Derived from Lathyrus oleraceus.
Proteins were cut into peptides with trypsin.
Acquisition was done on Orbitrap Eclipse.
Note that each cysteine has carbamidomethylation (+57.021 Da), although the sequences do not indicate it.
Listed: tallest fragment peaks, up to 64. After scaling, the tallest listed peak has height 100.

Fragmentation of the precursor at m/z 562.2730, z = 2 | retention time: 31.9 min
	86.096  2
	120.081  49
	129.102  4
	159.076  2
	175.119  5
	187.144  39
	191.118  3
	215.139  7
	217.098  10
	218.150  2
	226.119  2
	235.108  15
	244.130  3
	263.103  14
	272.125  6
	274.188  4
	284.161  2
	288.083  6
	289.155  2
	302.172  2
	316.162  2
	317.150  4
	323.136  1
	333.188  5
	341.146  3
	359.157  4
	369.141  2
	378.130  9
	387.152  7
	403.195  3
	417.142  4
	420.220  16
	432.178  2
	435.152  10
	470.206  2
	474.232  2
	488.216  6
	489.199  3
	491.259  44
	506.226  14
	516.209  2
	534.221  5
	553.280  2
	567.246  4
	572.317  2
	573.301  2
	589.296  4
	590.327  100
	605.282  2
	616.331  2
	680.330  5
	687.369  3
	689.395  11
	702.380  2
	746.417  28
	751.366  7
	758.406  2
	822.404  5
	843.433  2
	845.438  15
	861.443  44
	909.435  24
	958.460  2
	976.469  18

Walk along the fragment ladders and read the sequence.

Precursor (2+) at m/z 562.2730: neutral mass 1122.531 Da.

Starting from water plus a proton (19.018), the y series reads from the C-terminus:
y1 175.119: +156.101 = R
y3 333.188: +158.069 = tentatively A + S, or G + T, order unknown
y4 420.220: +87.032 = S
y5 491.259: +71.039 = A
y6 590.327: +99.068 = V
y7 689.395: +99.068 = V
y8 746.417: +57.022 = G
y9 861.443: +115.026 = D
y10 976.469: +115.026 = D
What remains between the final y ion and the whole peptide (MH+)? 147.07 = F

Beginning at a proton (1.007), read the b ions from the N-terminus:
b2 263.103: +262.096 = tentatively D + F, or M + M, order unknown
b3 378.130: +115.027 = D
b4 435.152: +57.022 = G
b5 534.221: +99.069 = V

Result: FDDGVVAS{158.069}R, incomplete where a mass is shown.

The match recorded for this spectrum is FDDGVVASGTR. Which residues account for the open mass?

158.069 = GT (calculated 158.069)
Whole peptide: calculated 1122.531 Da, measured 1122.531.

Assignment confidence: 99%
Interpreted peaks: 120.081 F immonium, 159.076 internal-AS, 175.119 y1, 235.108 a2, 263.103 b2, 272.125 internal-DGV, 288.083 internal-DDG, 316.162 y3-NH3, 333.188 y3, 378.130 b3, 387.152 internal-DDGV, 403.195 y4-NH3, 417.142 b4-H2O, 420.220 y4, 435.152 b4, 474.232 y5-NH3, 491.259 y5, 506.226 a5, 516.209 b5-H2O, 534.221 b5, 572.317 y6-H2O, 573.301 y6-NH3, 590.327 y6, 689.395 y7, 746.417 y8, 843.433 y9-H2O, 861.443 y9, 958.460 y10-H2O, 976.469 y10
Probable second peptide in the scan: TLSAALM(ox)SDAK, charge 2, m/z 562.29; its peaks: 215.139 b2, 218.150 y2, 302.172 b3, 567.246 y5, 680.330 y6, 751.366 y7, 822.404 y8, 909.435 y9